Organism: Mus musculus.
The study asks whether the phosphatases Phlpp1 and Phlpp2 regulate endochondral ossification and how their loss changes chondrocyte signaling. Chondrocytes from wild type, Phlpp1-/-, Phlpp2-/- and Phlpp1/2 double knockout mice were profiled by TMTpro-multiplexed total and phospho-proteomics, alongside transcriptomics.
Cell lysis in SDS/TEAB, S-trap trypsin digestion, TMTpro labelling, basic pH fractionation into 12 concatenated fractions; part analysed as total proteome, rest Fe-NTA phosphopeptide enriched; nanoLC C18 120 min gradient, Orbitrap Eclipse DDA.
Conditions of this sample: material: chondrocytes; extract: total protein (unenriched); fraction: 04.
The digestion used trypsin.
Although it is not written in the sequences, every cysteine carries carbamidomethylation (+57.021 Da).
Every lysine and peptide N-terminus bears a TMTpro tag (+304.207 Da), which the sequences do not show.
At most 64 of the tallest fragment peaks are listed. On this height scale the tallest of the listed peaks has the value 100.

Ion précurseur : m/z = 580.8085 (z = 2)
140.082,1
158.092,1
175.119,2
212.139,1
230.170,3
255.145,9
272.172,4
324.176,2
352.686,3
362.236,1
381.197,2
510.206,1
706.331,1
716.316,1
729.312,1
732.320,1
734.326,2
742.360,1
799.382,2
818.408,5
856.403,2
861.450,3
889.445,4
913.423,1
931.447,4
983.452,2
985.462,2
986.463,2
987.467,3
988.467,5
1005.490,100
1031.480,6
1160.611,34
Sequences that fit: {"GGGGGGGGGAPR": 0.90}
PTMs: only the fixed ones
Intensity explained: 31%
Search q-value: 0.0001
Protein: Serine/arginine-rich splicing factor 1 (Srsf1, Q6PDM2)
Position in protein: 98-109
Species: Mus musculus
Measured neutral mass: 1159.602 Da
Peak annotations: 158.092: y1-NH3+ | 175.119: y1+ | 255.145: y2-NH3+ | 272.172: y2+ | 362.236: b1+ | 742.360: y10+ | 799.382: y11+ | 818.408: b9+ | 861.450: a10+ | 889.445: b10+ | 1160.611: p+